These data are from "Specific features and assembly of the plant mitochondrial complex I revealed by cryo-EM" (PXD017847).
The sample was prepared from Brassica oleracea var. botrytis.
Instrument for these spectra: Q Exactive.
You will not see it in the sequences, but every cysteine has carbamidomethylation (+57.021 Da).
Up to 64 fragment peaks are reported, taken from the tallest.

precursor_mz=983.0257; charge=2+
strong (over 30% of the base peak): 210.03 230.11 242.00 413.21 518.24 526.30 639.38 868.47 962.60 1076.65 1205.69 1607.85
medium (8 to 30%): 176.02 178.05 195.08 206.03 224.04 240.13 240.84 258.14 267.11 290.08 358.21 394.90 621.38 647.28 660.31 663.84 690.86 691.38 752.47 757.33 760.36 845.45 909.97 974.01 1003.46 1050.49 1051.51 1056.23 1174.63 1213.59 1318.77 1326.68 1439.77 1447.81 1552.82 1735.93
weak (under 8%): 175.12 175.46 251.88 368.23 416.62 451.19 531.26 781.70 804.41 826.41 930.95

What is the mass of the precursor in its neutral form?
1964.037 Da, found by subtracting 1.00728 from the m/z and multiplying the difference by 2.

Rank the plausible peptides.
* TQKCELENPIILIHEK, 0.99

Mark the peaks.
230.11 → b2
258.14 → y2-H2O
267.11 → internal-HE
290.08 → internal-CE
358.21 → b3
413.21 → y3
518.24 → b4
526.30 → y4
531.26 → internal-KCEL
621.38 → y5-H2O
639.38 → y5
647.28 → b5
663.84 → b11++
752.47 → y6
760.36 → b6
845.45 → b14++
868.47 → y14++
909.97 → b15++
962.60 → y8
974.01 → prec-H2O++
1003.46 → b8
1076.65 → y9
1205.69 → y10
1213.59 → b10
1318.77 → y11
1326.68 → b11
1439.77 → b12
1447.81 → y12
1552.82 → b13
1607.85 → y13
1735.93 → y14

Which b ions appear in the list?
b2, b3, b4, b5, b6, b8, b10, b11, b12, b13, b14 and b15.

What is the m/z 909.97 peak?
You are looking at b15++ at m/z 909.97, which corresponds to the first 15 residues (TQKCELENPIILIHE), charge 2+.

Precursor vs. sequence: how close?
Expected m/z 983.0273; deviation -1.7 ppm.